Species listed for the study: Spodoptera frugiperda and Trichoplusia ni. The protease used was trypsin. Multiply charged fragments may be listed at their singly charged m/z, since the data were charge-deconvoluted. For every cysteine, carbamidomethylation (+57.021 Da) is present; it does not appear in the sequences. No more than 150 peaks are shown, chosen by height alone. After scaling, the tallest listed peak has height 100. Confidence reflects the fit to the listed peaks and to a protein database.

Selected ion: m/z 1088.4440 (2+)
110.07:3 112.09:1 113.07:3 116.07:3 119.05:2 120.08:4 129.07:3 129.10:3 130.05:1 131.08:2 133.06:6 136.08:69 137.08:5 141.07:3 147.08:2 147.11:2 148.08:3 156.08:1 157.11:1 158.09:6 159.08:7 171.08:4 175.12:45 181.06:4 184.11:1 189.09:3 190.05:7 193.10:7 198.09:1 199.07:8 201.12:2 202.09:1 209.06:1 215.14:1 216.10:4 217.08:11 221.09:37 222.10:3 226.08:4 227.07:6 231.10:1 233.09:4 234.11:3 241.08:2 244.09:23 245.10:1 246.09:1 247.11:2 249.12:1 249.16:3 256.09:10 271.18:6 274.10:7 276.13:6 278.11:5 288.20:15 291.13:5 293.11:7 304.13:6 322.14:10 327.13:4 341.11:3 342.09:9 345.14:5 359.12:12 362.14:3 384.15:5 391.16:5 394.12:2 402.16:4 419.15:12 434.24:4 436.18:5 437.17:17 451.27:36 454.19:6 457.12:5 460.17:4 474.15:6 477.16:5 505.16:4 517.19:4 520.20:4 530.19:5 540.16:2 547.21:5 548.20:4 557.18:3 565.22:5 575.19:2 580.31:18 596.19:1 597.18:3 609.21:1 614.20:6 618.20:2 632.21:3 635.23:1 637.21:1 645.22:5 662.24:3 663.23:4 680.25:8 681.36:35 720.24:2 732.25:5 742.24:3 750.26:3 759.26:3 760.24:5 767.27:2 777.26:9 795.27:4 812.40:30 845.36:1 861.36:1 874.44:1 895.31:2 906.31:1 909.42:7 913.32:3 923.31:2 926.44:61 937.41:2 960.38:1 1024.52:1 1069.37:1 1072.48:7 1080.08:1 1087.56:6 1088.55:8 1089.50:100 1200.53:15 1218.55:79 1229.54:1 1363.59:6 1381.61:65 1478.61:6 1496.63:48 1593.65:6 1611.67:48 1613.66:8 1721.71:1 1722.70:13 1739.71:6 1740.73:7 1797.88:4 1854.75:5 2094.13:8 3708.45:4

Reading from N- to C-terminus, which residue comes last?
Arginine, written R.

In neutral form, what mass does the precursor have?
The value is 2174.873 Da, the product of (m/z − 1.00728) and 2.

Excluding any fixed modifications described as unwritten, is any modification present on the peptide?
None to report.

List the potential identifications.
{"YGTDQDDYEYNMTEYLR": "99%"}

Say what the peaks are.
immonium R-NH3 (112.09) | internal-GT-CO (131.08) | immonium Y (136.08) | immonium Y isotope (137.08) | internal-GT-H2O (141.07) | y1-H2O (157.11) | y1-NH3 (158.09) | internal-GT (159.08) | y1 (175.12) | internal-TD-CO (189.09) | a2 (193.10) | internal-TD-H2O (199.07) | internal-DQ-CO (216.10) | internal-TD (217.08) | b2 (221.09) | b2 isotope (222.10) | internal-TE (231.10) | internal-DQ (244.09) | internal-DQ isotope (245.10) | internal-NM (246.09) | y2-NH3 (271.18) | internal-YN (278.11) | y2 (288.20) | internal-YE (293.11) | b3-H2O (304.13) | b3 (322.14) | internal-TDQ-H2O (327.13) | internal-TDQ (345.14) | internal-DQD (359.12) | internal-MTE (362.14) | internal-DDY (394.12) | internal-GTDQ (402.16) | b4-H2O (419.15) | y3-NH3 (434.24) | b4 (437.17) | y3 (451.27) | internal-TDQD (460.17) | internal-DQDD (474.15) | b5-H2O (547.21) | b5-NH3 (548.20) | b5 (565.22) | y4 (580.31) | b6-H2O (662.24) | b6 (680.25) | y5 (681.36) | b7-H2O (777.26) | y6 (812.40) | y13-H2O++ (861.36) | y7-NH3 (909.42) | y7 (926.44) | b9-H2O (1069.37) | y8-NH3 (1072.48) | y9-H2O (1200.53) | y9 (1218.55) | y10 (1381.61) | y11 (1496.63) | y12-H2O (1593.65) | y12 (1611.67) | y13-H2O (1721.71) | y13-NH3 (1722.70) | y13 (1739.71) | y13 isotope (1740.73) | y14 (1854.75)